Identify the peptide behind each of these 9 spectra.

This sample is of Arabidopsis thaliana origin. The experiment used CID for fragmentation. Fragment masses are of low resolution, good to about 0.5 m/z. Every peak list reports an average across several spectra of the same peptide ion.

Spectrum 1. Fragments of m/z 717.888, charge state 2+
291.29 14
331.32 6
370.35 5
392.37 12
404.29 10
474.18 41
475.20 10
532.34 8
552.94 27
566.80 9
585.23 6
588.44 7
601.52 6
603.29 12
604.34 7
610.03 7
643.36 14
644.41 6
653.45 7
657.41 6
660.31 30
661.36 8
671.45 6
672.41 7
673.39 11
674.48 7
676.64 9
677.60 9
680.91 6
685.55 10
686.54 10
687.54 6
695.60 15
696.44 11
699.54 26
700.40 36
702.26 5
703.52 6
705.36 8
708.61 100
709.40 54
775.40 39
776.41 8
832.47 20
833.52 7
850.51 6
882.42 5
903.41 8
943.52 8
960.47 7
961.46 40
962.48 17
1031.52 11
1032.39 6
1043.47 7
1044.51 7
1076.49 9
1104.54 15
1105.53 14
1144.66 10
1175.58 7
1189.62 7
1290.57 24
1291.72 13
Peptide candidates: {"(itraq4)-TLDEGDQGALK(itraq4)": "99%"}
Bond coverage: 9 of 10
Fragment assignments:
708.61: parent-H2O 2+
474.18: b3
961.46: y8
775.40: y6
660.31: y5 or b5
832.47: y7
962.48: y8 13C
291.29: y1
643.36: y5-NH3
603.29: b4
1031.52: b9
1144.66: b10
404.29: y2
1076.49: y9
776.41: y6 13C
532.34: y4
903.41: b7
960.47: b8
1189.62: y10
833.52: y7 13C
331.32: a2
585.23: b4-H2O
644.41: y5-NH3 13C
1032.39: b9 13C

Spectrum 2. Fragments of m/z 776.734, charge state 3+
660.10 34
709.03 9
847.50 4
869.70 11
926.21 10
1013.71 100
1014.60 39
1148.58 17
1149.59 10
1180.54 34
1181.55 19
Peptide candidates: {"(itraq4)-YGLLC(cam)GSDGLPHLIVNGDQR": "90%"}
Bond coverage: 5 of 19
Fragment assignments:
1013.71: b18 2+
1180.54: b10
660.10: y12 2+
1181.55: b10 13C
1148.58: y10
869.70: y16 2+
1149.59: y10 13C
926.21: y17 2+

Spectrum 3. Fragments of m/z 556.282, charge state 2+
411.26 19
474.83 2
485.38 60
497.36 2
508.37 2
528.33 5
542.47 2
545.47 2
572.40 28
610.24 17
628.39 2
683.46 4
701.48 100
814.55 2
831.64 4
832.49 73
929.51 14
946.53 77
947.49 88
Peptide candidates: {"(itraq4)-VQLSEMNF": "99%"}
Bond coverage: 5 of 7
Fragment assignments:
701.48: b5
946.53: b7
832.49: b6
485.38: b3
572.40: b4
411.26: y3
610.24: y5-NH3
929.51: b7-NH3
683.46: b5-H2O
814.55: b6-H2O

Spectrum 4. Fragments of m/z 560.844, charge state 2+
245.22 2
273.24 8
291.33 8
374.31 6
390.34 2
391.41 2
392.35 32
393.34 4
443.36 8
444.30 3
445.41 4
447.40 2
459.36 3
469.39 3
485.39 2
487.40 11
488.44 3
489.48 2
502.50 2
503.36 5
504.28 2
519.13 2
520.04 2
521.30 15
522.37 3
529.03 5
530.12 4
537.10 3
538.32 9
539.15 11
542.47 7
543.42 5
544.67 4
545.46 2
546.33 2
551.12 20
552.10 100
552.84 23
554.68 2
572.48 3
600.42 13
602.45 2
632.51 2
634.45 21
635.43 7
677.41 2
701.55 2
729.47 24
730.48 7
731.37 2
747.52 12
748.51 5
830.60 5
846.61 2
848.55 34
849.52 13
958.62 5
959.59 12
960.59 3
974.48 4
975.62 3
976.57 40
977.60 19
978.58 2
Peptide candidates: {"(itraq4)-QTLLETK(itraq4)": "99%"}
Bond coverage: 6 of 6
Fragment assignments:
552.10: parent-H2O 2+
848.55: y6
392.35: y2
729.47: b5
634.45: y4
521.30: y3
600.42: b4
849.52: y6 13C
747.52: y5
487.40: b3
273.24: b1
291.33: y1
635.43: y4 13C
503.36: y3-H2O
748.51: y5 13C
393.34: y2 13C
488.44: b3 13C
522.37: y3 13C
459.36: a3
572.48: a4
469.39: b3-H2O
245.22: a1

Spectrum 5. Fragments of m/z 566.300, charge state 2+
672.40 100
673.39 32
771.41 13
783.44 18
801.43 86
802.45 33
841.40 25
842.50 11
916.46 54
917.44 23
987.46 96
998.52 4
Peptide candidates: {"(itraq4)-ADEYFAK(itraq4)": "99%"}
Bond coverage: 4 of 6
Fragment assignments:
672.40: y4
801.43: y5
916.46: y6
802.45: y5 13C
673.39: y4 13C
841.40: b6
917.44: y6 13C
783.44: y5-H2O
842.50: b6 13C

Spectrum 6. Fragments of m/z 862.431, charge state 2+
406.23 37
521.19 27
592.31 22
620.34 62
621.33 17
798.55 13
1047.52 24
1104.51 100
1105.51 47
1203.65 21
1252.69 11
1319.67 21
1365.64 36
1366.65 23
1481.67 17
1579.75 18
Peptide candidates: {"(itraq4)-VDNFGTVNLVDAC(cam)R": "90%"}
Bond coverage: 5 of 13
Fragment assignments:
1104.51: y10
620.34: b4 or y5
1105.51: y10 13C
406.23: y3
1365.64: y12
521.19: y4
1047.52: y9
1366.65: y12 13C
592.31: a4
1203.65: b10

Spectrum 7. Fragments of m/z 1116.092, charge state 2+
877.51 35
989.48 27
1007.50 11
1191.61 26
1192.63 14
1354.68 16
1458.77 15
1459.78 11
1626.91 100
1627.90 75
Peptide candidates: {"(itraq4)-QVQC(cam)ISFIAYK(itraq4)PPSFTG": "90%"}
Bond coverage: 5 of 16
Fragment assignments:
1626.91: b11
1627.90: b11 13C
877.51: y7
989.48: b7-H2O
1191.61: b9
1354.68: b10
1458.77: y12
1192.63: b9 13C
1459.78: y12 13C
1007.50: b7

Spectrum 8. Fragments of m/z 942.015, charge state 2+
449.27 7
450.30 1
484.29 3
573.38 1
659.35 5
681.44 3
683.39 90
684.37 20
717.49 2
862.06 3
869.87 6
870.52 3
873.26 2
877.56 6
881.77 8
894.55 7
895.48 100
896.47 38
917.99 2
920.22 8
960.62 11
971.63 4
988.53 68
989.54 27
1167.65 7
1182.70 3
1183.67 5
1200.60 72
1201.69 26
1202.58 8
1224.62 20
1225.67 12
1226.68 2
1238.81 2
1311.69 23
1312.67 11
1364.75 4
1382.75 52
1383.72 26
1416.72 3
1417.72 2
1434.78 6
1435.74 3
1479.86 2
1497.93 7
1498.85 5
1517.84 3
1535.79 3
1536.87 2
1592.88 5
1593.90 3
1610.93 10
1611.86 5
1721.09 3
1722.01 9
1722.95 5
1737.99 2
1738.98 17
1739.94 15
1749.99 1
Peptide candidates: {"(itraq4)-QLDASGK(itraq4)PDSFTGK(itraq4)": "99%"}
Bond coverage: 9 of 13
Fragment assignments:
895.48: y7
683.39: y5
1200.60: b9
988.53: b7
1382.75: y11
896.47: y7 13C
989.54: b7 13C
1383.72: y11 13C
1201.69: b9 13C
1311.69: y10
1224.62: y9
684.37: y5 13C
1225.67: y9 13C
960.62: a7
1312.67: y10 13C
1610.93: y13
449.27: y3
1167.65: y8
877.56: y7-H2O
1434.78: b11
1611.86: y13 13C
659.35: b5
1183.67: b9-NH3
1364.75: y11-H2O
971.63: b7-NH3
1182.70: b9-H2O
1517.84: b12-H2O
1535.79: b12
484.29: b3-NH3
1435.74: b11 13C
1416.72: b11-H2O
1536.87: b12 13C
450.30: y3 13C

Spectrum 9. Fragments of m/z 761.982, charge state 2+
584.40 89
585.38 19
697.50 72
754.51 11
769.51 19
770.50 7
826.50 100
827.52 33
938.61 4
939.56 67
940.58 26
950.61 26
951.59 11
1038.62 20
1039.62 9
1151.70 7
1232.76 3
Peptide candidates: {"(itraq4)-NILVIGPVPGQK(itraq4)": "99%"}
Bond coverage: 7 of 11
Fragment assignments:
826.50: y7
584.40: b4
697.50: b5
939.56: y8
827.52: y7 13C
950.61: b8
940.58: y8 13C
1038.62: y9
585.38: b4 13C
769.51: y6
951.59: b8 13C
754.51: b6
1039.62: y9 13C
1151.70: y10
770.50: y6 13C
1232.76: b11